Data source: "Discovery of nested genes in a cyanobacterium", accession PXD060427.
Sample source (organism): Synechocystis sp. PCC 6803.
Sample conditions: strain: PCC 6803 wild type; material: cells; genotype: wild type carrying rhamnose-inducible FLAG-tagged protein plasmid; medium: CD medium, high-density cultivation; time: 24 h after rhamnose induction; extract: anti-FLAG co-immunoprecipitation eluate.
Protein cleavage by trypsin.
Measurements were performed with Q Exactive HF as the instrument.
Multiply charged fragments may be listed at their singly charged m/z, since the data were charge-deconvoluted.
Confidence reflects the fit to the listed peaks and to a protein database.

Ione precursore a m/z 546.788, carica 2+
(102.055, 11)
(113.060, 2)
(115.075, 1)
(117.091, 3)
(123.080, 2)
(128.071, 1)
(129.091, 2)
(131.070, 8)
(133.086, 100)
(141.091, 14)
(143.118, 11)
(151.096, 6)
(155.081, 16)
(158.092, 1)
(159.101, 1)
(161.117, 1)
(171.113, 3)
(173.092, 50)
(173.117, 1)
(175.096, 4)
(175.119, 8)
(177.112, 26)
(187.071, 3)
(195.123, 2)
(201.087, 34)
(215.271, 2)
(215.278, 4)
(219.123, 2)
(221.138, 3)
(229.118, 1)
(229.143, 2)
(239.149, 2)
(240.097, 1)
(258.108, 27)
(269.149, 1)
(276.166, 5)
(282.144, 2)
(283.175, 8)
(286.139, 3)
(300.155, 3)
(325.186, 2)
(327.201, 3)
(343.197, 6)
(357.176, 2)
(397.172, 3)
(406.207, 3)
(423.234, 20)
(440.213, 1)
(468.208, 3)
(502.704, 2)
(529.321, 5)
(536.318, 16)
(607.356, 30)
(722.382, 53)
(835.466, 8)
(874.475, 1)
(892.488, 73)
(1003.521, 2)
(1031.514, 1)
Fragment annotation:
175.119,y1
276.166,y2
423.234,y3
536.318,y4
607.356,y5
722.382,y6
835.466,y7
892.488,y8
201.087,b2
258.108,b3
158.092,y1-17
406.207,y3-17
874.475,y8-18
1003.521,y9-18
240.097,b3-18
468.208,b5-18
173.092,a2
143.118,internal GL-28
171.113,internal GL
187.071,internal EG
229.118,internal LD
282.144,internal EGL-18
286.139,internal GLD
300.155,internal EGL
357.176,internal GLDA
102.055,imm E
Potential peptides:
#1 AEGLDAIFTR [almost certain]
PTMs: none; Elemental formula: C48H77N13O16; Monoisotopic mass: 1091.5611 Da; Cleavages seen: 8 of 9; Protein match: Soluble hydrogenase 42 kD subunit (sll1559, P74281); Residues: 260-269; Stretches of unproven order: A1-E2